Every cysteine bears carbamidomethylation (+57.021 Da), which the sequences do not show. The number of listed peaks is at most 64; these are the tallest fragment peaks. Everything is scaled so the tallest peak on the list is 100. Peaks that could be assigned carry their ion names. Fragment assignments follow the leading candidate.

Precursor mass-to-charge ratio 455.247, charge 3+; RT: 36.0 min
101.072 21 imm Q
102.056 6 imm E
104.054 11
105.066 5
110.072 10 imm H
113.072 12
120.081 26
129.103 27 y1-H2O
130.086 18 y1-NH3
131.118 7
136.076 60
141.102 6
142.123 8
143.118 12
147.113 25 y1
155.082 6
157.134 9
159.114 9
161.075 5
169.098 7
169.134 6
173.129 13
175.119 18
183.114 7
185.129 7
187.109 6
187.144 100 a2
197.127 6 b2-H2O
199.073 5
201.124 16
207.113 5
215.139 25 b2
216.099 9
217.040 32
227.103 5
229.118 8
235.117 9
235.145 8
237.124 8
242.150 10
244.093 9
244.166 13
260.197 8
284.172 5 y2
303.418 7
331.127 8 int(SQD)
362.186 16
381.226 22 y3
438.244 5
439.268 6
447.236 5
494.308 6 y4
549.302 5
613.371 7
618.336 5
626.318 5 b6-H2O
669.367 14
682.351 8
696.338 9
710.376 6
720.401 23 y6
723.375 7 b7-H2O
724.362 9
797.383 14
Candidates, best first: {"TIVSQDPELPHK": "secure"}
Mods: none; Calculated monoisotopic mass: 1362.7143 Da; Share of listed intensity explained: 38%; Backbone bonds with an ion: 6 of 11; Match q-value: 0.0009; Protein match: Cadherin-1 (Cdh1, P09803); Protein positions: 305-316; Organism: Mus musculus

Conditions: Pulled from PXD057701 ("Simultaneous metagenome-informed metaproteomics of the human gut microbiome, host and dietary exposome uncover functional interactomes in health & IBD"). Species listed for the study: Homo sapiens and Mus musculus. Protein cleavage by trypsin. Note that fragmentation was by HCD.